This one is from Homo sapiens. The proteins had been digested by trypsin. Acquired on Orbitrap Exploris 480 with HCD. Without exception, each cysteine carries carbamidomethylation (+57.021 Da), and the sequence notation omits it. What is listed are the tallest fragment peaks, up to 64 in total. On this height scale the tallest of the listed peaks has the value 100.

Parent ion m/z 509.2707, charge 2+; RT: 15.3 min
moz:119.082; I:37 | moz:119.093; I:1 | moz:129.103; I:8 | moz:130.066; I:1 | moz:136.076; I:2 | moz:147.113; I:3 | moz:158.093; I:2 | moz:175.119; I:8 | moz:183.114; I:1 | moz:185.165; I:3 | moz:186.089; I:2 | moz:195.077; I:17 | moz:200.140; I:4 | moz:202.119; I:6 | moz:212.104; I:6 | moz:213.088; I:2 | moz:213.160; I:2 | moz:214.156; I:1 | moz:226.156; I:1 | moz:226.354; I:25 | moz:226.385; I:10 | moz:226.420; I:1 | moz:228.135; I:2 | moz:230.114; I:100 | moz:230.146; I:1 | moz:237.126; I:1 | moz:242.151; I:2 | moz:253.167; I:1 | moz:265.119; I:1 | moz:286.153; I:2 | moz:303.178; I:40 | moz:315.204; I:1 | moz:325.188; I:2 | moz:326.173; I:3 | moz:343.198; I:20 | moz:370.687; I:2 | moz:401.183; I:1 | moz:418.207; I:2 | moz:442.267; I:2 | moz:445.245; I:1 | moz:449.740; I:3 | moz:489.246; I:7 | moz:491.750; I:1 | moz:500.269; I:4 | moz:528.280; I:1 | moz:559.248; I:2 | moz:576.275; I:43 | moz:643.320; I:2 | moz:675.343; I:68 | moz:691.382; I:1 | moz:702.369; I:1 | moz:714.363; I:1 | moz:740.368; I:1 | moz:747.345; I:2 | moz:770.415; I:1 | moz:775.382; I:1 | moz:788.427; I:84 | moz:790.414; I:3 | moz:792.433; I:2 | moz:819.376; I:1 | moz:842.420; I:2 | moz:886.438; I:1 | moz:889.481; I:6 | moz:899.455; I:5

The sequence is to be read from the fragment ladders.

Precursor m/z = 509.2707, charge = 2+, neutral mass = 1016.527 Da.

y series | from C-terminus | start H2O + H+ (19.018):
y1 175.119: +156.101 = R
y2 303.178: +128.059 = Q
y3 418.207: +115.029 = D
y4 489.246: +71.039 = A
y5 576.275: +87.029 = S
y6 675.343: +99.068 = V
y7 788.427: +113.084 = L/I
From: last y ion; to: whole peptide (MH+); difference: 229.11 = a gap, perhaps Q + T

The b series goes from the N-terminus, and its starting value is a proton (1.007):
b2 230.114: +229.107 = a gap, perhaps Q + T
b3 343.198: +113.084 = L/I
b4 442.267: +99.069 = V

The steps fix [229.107 Da]LVSADQR, where a mass stands for residues that they leave open. L = Leu or Ile.

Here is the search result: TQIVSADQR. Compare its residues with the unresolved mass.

229.107 = TQ (calculated 229.106)
Total: 1016.525 Da calculated, 1016.527 Da from the precursor.

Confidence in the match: high, 99%
Peak labels: 158.093 is y1-17; 175.119 is y1; 185.165 is int(IV-28); 202.119 is a2; 212.104 is b2-18; 213.088 is b2-17; 213.160 is int(IV); 214.156 is int(QI-28); 230.114 is b2; 242.151 is int(QI); 286.153 is y2-17; 303.178 is y2; 315.204 is a3; 325.188 is b3-18; 326.173 is b3-17; 343.198 is b3; 401.183 is y3-17; 418.207 is y3; 442.267 is b4; 449.740 is y8-18^2; 489.246 is y4; 500.269 is precursor-18^2; 559.248 is y5-17; 576.275 is y5; 675.343 is y6; 770.415 is y7-18; 788.427 is y7; 899.455 is y8-17